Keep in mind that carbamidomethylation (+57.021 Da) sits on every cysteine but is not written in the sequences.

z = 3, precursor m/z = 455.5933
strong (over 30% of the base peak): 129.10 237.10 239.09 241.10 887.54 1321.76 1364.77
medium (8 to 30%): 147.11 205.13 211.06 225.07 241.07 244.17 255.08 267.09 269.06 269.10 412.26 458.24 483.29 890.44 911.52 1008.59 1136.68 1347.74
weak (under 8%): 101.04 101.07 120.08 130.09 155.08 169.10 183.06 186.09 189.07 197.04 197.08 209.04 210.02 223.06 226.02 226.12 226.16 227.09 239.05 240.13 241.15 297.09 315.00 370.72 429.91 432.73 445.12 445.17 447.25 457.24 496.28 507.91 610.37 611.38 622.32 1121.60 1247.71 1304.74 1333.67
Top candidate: [Carbamyl]-GQKTPAQKAPAPK (80%); or something unlisted (20%)
Labelled peaks: b1 101.04, Q immonium 101.07, y1-H2O 129.10, y1-NH3 130.09, y1 147.11, y2-H2O 226.16, y2 244.17, y4 412.26, b8-H2O++ 432.73, b4 458.24, y5 483.29, y10-NH3++ 496.28, y6 611.38, y10 1008.59, b11 1121.60, y11 1136.68, y12-NH3 1247.71, p 1364.77

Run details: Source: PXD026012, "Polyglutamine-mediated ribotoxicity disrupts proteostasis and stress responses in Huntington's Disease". The study covers Homo sapiens and Mus musculus. Recorded for this sample: method: HCD, Orbitrap MS/MS peak list (MaxQuant). The protease here was trypsin. Charge deconvolution was applied to those fragments whose charge was readable.